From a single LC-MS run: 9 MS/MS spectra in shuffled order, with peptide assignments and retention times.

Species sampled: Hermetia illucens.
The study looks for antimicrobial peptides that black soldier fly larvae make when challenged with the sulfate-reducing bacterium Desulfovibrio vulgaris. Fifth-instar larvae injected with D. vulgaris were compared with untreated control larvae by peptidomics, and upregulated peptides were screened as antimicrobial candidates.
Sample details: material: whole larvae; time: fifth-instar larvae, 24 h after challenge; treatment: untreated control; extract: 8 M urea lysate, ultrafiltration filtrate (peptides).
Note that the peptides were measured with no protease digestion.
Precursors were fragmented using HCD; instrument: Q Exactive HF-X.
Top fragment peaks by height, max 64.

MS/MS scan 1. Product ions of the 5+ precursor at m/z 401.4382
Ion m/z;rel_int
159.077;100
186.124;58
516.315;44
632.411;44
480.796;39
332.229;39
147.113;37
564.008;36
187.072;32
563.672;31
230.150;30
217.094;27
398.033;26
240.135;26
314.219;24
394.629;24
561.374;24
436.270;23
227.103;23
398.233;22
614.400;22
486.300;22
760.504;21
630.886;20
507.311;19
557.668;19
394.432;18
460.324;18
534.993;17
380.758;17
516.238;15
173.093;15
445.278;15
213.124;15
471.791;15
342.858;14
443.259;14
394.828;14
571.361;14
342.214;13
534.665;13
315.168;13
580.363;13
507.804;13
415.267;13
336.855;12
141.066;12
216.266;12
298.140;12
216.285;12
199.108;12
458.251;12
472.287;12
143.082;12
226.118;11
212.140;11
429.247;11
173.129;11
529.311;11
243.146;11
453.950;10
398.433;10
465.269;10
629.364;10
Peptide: KDASGGKVTKAAEKATKGKK
ID confidence: confident, 99%
Identified fragments: 141.07 -> internal AS-H2O; 143.08 -> internal AA; 147.11 -> y(1)+; 159.08 -> internal AS; 173.09 -> internal AT; 186.12 -> internal GK; 187.07 -> internal DA; 212.14 -> internal TK-H2O; 226.12 -> b(2)-H2O+; 227.10 -> b(2)-NH3+; 230.15 -> internal TK; 243.15 -> internal GGK; 298.14 -> b(3)-NH3+; 314.22 -> y(3)-H2O+; 315.17 -> b(3)+; 332.23 -> y(3)+; 342.21 -> internal GGKV; 380.76 -> y(7)++; 398.03 -> precursor-NH3^5; 398.23 -> precursor-NH3^5 isotope; 398.43 -> precursor-NH3^5 2nd isotope; 415.27 -> internal TKGK; 436.27 -> y(8)-H2O++; 445.28 -> y(8)++; 453.95 -> y(13)+++; 460.32 -> y(4)+; 471.79 -> y(9)-H2O++; 472.29 -> y(9)-NH3++; 480.80 -> y(9)++; 507.31 -> y(10)-H2O++; 507.80 -> y(10)-NH3++; 516.24 -> b(6)+; 516.32 -> y(10)++; 534.67 -> y(16)+++; 561.37 -> y(5)+; 563.67 -> y(17)+++; 564.01 -> y(17)+++ isotope; 571.36 -> y(11)-H2O++; 580.36 -> y(11)++; 614.40 -> y(6)-H2O+; 630.89 -> y(12)++; 632.41 -> y(6)+; 760.50 -> y(7)+
Eluted at 6.6 min

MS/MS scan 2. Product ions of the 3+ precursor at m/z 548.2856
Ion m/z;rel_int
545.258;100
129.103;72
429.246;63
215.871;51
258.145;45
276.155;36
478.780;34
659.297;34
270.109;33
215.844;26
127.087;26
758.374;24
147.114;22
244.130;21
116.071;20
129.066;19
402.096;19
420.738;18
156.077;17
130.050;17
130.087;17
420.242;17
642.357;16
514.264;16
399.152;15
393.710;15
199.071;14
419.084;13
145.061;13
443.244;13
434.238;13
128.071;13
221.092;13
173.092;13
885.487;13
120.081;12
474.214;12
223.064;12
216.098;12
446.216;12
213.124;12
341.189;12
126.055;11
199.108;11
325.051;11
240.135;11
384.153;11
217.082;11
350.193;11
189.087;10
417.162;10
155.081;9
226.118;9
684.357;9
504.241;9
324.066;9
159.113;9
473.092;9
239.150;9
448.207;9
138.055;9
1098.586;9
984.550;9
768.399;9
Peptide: VREEKGSVVNPGDEK
ID confidence: confident, 99%
Identified fragments: 120.08 -> b(2)-NH3++; 129.10 -> y(1)-H2O+; 130.09 -> y(1)-NH3+; 147.11 -> y(1)+; 226.12 -> internal GSV-H2O; 239.15 -> b(2)-NH3+; 244.13 -> internal GSV; 258.15 -> y(2)-H2O+; 270.11 -> internal PGD; 276.16 -> y(2)+; 341.19 -> b(6)-H2O++; 350.19 -> b(6)++; 384.15 -> internal NPGD; 393.71 -> b(7)++; 399.15 -> internal PGDE; 434.24 -> b(8)-H2O++; 443.24 -> b(8)++; 448.21 -> y(4)+; 514.26 -> b(4)+; 545.26 -> y(5)+; 642.36 -> b(5)+; 659.30 -> y(6)+; 684.36 -> b(13)++; 758.37 -> y(7)+; 768.40 -> b(7)-H2O+; 885.49 -> b(8)+; 984.55 -> b(9)+; 1098.59 -> b(10)+
Eluted at 8.4 min

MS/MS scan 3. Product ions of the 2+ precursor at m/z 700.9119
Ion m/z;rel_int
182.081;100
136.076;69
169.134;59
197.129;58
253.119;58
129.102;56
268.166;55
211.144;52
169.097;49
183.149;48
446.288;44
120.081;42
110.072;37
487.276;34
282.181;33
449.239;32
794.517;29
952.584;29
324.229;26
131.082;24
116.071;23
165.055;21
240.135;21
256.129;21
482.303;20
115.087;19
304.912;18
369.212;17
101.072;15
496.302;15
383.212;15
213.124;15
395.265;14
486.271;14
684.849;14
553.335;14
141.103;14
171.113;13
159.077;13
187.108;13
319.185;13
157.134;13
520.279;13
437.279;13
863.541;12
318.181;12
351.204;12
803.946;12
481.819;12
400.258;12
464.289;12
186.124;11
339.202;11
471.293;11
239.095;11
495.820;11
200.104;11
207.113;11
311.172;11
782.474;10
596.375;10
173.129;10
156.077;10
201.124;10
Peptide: SAPLIAKTVAPVAY
ID confidence: confident, 99%
Identified fragments: 131.08 -> a(2)+; 136.08 -> Imm-Y; 159.08 -> b(2)+; 182.08 -> y(1)+; 253.12 -> y(2)+; 256.13 -> b(3)+; 268.17 -> internal VAP; 282.18 -> internal APL; 324.23 -> internal PLI; 339.20 -> internal APVA; 351.20 -> b(4)-H2O+; 369.21 -> b(4)+; 395.27 -> internal APLI; 400.26 -> internal AKTV; 449.24 -> y(4)+; 464.29 -> b(5)-H2O+; 482.30 -> b(5)+; 520.28 -> y(5)+; 553.34 -> b(6)+; 782.47 -> b(8)+; 863.54 -> b(9)-H2O+; 952.58 -> b(10)+
Eluted at 59.5 min

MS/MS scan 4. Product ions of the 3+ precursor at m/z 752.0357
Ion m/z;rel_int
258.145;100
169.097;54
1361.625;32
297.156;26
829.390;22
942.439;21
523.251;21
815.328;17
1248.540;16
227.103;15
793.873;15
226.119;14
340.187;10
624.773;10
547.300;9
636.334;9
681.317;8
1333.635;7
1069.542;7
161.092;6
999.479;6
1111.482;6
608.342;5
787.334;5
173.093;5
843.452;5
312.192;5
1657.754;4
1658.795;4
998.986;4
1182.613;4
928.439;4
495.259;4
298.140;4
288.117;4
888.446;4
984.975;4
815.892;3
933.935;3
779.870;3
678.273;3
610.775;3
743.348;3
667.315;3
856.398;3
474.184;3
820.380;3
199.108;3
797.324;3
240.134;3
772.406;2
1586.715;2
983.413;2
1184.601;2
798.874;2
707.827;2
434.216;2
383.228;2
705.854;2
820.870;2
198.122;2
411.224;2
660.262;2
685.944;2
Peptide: TADADGFHPAGAHLPQAPEIPAA
ID confidence: confident, 99%
Identified fragments: 161.09 -> y(2)+; 169.10 -> internal PA; 173.09 -> b(2)+; 198.12 -> internal PQ-CO; 199.11 -> internal PE-CO; 226.12 -> internal PQ; 227.10 -> internal PE; 240.13 -> y(3)-H2O+; 258.15 -> y(3)+; 288.12 -> b(3)+; 297.16 -> internal PQA; 298.14 -> internal APE; 340.19 -> internal PEI; 411.22 -> internal APEI; 434.22 -> internal PAGAH; 474.18 -> b(5)+; 523.25 -> internal PQAPE; 547.30 -> internal PAGAHL; 624.77 -> b(13)++; 636.33 -> y(13)++; 660.26 -> b(7)-H2O+; 678.27 -> b(7)+; 681.32 -> b(14)++; 787.33 -> a(8)+; 793.87 -> b(16)++; 797.32 -> b(8)-H2O+; 815.33 -> b(8)+; 820.38 -> b(17)-H2O++; 820.87 -> b(17)-NH3++; 829.39 -> b(17)++; 933.94 -> b(19)-NH3++; 942.44 -> b(19)++; 983.41 -> b(10)+; 998.99 -> b(20)++; 999.48 -> b(20)++ isotope; 1111.48 -> b(12)+; 1248.54 -> b(13)+; 1333.64 -> a(14)+; 1361.63 -> b(14)+
Eluted at 57.5 min

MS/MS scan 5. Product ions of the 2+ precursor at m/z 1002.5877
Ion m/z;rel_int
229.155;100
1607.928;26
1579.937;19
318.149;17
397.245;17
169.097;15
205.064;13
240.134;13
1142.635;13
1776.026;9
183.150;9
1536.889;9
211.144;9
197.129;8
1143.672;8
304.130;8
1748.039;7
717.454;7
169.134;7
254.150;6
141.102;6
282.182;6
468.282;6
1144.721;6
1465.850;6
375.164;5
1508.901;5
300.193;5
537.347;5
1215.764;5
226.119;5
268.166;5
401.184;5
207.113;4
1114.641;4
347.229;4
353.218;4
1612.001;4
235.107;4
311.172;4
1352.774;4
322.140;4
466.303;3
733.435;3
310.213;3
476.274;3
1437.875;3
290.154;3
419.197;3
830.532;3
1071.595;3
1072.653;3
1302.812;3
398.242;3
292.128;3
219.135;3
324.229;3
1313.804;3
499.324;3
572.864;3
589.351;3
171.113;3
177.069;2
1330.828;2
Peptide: AYSAPVLAARAAPLLAAPAPI
ID confidence: confident, 99%
Identified fragments: 141.10 -> internal AP-CO; 169.10 -> internal AP; 169.13 -> internal PV-CO; 197.13 -> internal PV; 207.11 -> a(2)+; 211.14 -> y(2)-H2O+; 229.16 -> y(2)+; 235.11 -> b(2)+; 240.13 -> internal AAP; 268.17 -> internal APV; 282.18 -> y(3)-H2O+; 300.19 -> y(3)+; 304.13 -> b(3)-H2O+; 310.21 -> internal PVL; 311.17 -> internal AAPA; 322.14 -> b(3)+; 324.23 -> internal PLL; 353.22 -> internal AAPL; 375.16 -> b(4)-H2O+; 397.25 -> y(4)+; 419.20 -> internal YSAP; 466.30 -> internal PLLAA; 468.28 -> y(5)+; 733.44 -> b(15)++; 1071.60 -> b(11)+; 1114.64 -> a(12)+; 1142.64 -> b(12)+; 1352.77 -> b(14)+; 1465.85 -> b(15)+; 1508.90 -> a(16)+; 1536.89 -> b(16)+; 1579.94 -> a(17)+; 1607.93 -> b(17)+; 1612.00 -> y(17)+; 1776.03 -> b(19)+
Eluted at 72.9 min

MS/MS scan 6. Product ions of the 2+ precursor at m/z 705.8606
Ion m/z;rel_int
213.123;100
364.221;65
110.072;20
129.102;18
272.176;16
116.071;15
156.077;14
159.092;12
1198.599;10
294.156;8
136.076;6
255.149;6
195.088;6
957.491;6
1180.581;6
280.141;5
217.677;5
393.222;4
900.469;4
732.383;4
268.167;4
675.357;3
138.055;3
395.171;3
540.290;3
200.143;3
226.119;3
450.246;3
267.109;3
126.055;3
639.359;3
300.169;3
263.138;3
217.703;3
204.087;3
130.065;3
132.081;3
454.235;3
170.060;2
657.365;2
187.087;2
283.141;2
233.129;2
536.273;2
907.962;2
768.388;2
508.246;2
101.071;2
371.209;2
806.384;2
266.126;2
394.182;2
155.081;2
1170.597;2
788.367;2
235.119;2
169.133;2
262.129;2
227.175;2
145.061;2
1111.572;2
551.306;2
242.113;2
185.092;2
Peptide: GHVVGPQGPAGPGSPP
ID confidence: confident, 99%
Identified fragments: 101.07 -> Imm-Q; 110.07 -> Imm-H; 116.07 -> y(1)+; 145.06 -> internal GS; 155.08 -> internal GP; 185.09 -> internal SP; 195.09 -> b(2)+; 213.12 -> y(2)+; 226.12 -> internal PQ; 242.11 -> internal PGS; 283.14 -> internal GPQ; 294.16 -> b(3)+; 393.22 -> b(4)+; 450.25 -> b(5)+; 454.24 -> y(5)+; 675.36 -> b(7)+; 732.38 -> b(8)+; 900.47 -> b(10)+; 957.49 -> b(11)+; 1111.57 -> b(13)+; 1170.60 -> a(14)+; 1180.58 -> b(14)-H2O+; 1198.60 -> b(14)+
Eluted at 27.1 min

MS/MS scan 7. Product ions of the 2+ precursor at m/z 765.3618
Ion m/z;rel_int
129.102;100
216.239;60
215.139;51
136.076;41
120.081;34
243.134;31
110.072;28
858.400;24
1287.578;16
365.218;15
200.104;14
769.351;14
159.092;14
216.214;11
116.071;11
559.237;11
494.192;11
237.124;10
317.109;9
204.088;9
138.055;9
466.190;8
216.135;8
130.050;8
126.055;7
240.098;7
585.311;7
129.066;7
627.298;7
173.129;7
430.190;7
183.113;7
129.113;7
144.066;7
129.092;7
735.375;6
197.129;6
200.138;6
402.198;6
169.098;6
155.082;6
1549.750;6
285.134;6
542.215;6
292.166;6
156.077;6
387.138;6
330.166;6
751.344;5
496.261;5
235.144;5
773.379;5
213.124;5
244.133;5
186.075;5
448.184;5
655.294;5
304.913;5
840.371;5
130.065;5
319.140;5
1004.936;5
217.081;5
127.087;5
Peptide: LESDNIGTDGYKFA
ID confidence: confident, 99%
Identified fragments: 120.08 -> Imm-F; 136.08 -> Imm-Y; 215.14 -> a(2)+; 237.12 -> y(2)+; 243.13 -> b(2)+; 317.11 -> internal SDN; 330.17 -> b(3)+; 365.22 -> y(3)+; 430.19 -> internal SDNI; 542.22 -> b(5)-NH3+; 559.24 -> b(5)+; 655.29 -> b(6)-NH3+; 858.40 -> y(8)+; 1287.58 -> y(12)+
Eluted at 46.2 min

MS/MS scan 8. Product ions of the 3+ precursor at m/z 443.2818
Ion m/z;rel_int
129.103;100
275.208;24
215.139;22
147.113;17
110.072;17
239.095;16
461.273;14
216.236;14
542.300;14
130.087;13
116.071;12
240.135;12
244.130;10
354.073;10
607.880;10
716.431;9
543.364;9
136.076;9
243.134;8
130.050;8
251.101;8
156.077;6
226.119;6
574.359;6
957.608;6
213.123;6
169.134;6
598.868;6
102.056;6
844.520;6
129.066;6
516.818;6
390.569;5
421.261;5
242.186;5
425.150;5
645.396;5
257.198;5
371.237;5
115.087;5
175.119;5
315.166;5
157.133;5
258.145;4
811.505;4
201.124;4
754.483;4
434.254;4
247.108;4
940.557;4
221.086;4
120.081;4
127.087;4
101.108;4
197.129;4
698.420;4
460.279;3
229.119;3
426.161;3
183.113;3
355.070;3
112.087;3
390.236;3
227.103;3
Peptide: IEKLKAAIADKK
ID confidence: confident, 99%
Identified fragments: 101.11 -> Imm-K; 102.06 -> Imm-E; 129.10 -> y(1)-H2O+; 130.09 -> y(1)-NH3+; 147.11 -> y(1)+; 215.14 -> a(2)+; 243.13 -> b(2)+; 257.20 -> y(2)-H2O+; 275.21 -> y(2)+; 315.17 -> internal ADK; 390.24 -> y(3)+; 461.27 -> y(4)+; 574.36 -> y(5)+; 598.87 -> y(11)-H2O++; 607.88 -> y(11)++; 645.40 -> y(6)+; 698.42 -> y(7)-H2O+; 716.43 -> y(7)+; 754.48 -> b(7)+; 844.52 -> y(8)+; 957.61 -> y(9)+
Eluted at 10.7 min

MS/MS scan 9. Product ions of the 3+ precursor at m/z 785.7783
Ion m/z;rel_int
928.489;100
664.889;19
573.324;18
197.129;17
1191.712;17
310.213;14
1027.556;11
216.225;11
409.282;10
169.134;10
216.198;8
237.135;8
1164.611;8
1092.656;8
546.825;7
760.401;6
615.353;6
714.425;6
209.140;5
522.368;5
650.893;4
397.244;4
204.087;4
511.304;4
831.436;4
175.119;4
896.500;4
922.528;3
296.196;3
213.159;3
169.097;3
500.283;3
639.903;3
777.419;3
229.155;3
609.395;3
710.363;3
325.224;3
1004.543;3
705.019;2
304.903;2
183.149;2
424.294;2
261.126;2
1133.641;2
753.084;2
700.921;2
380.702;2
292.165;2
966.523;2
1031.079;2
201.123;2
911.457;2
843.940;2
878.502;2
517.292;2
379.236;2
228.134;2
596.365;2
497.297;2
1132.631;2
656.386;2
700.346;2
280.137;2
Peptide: VPVKQIEQVAVHVPAPYPVER
ID confidence: confident, 99%
Identified fragments: 169.10 -> internal PA; 169.13 -> a(2)+; 175.12 -> y(1)+; 197.13 -> b(2)+; 209.14 -> internal VH-CO; 228.13 -> internal QV; 237.14 -> internal VH; 261.13 -> internal PY; 296.20 -> b(3)+; 325.22 -> internal PVK; 380.70 -> y(6)++; 424.29 -> b(4)+; 500.28 -> y(4)+; 511.30 -> b(9)++; 546.83 -> b(10)++; 596.37 -> b(11)++; 664.89 -> b(12)++; 714.43 -> b(13)++; 760.40 -> y(6)+; 831.44 -> y(7)+; 911.46 -> y(8)-NH3+; 922.53 -> b(8)+; 928.49 -> y(8)+; 966.52 -> y(17)++; 1027.56 -> y(9)+; 1092.66 -> b(10)+; 1164.61 -> y(10)+; 1191.71 -> b(11)+
Eluted at 56.4 min